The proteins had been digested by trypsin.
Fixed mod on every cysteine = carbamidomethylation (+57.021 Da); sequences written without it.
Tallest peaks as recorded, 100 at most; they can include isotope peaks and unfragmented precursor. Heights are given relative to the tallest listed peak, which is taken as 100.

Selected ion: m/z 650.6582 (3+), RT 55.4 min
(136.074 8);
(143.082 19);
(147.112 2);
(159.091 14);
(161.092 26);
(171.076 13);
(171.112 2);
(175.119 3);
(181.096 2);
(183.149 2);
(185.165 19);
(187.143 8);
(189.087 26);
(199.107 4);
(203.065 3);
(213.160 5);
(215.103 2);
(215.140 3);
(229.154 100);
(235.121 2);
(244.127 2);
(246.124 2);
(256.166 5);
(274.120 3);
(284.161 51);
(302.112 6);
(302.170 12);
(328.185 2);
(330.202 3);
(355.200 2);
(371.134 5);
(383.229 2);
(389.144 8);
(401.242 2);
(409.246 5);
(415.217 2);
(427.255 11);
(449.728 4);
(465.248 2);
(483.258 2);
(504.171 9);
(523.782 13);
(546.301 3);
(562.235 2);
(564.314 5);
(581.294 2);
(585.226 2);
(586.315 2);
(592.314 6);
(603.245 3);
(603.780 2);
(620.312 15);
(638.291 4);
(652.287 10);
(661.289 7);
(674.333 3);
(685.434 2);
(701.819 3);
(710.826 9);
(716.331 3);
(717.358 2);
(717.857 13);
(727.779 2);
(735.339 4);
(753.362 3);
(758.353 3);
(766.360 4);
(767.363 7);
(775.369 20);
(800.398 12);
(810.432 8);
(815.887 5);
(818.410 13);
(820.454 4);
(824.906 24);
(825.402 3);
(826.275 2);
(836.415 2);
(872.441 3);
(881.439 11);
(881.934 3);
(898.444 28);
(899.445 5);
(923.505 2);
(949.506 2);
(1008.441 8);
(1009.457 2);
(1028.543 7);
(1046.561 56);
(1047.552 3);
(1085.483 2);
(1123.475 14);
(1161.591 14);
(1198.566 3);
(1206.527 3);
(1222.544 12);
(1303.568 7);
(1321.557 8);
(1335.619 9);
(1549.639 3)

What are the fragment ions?
y2 +PL at 229.15 | y3 +T at 330.20 | y4 +P at 427.26 | y5 +H at 564.31 | y7 +KQ at 820.45 | y8 +E at 949.51 | y9 +P at 1046.56 | y9 2+ at 523.78 | y10 +D at 1161.59 | y10 2+ at 581.29 | y11 2+ +W at 674.33 | y12 2+ +S at 717.86 | y13 2+ +D at 775.37 | y14 2+ +V at 824.91 | y15 2+ +L at 881.44 | b2 +ST at 189.09 | b3 +L at 302.17 | b4 +V at 401.24 | y4-H2O at 409.25 | y5-H2O at 546.30 | y9-H2O at 1028.54 | y13-H2O 2+ at 766.36 | y14-H2O 2+ at 815.89 | y15-H2O 2+ at 872.44 | b2-H2O at 171.08 | b3-H2O at 284.16 | b4-H2O at 383.23 | b13-H2O 2+ at 753.36 | a2 at 161.09 | internal PT-CO at 171.11 | internal PT-H2O at 181.10 | internal LV-CO at 185.17 | internal TL-CO at 187.14 | internal PT at 199.11 | internal DS at 203.07 | internal LV at 213.16 | internal VD at 215.10 | internal TL at 215.14 | internal HP at 235.12 | internal SW-CO at 246.12 | internal SW at 274.12 | internal WD at 302.11 | internal LVD at 328.19 | internal PEK at 355.20 | internal DSW-H2O at 371.13 | internal DSW at 389.14 | internal LVDS at 415.22 | internal PEKQ at 483.26 | internal DSWD at 504.17 | internal PEKQH at 620.31 | W immonium at 159.09 | y14 2+ isotope at 825.40 | y15 2+ isotope at 881.93

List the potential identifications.
1) STLVDSWDPEKQHPTPL 0.99

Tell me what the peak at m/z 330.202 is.
m/z 330.202 = y3; the last 3 residues (TPL), charge 1+.

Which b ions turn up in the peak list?
b2, b3 and b4.

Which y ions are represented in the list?
y2, y3, y4, y5, y7, y8, y9, y10, y11, y12, y13, y14 and y15.

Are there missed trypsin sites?
After K11; 1 in total.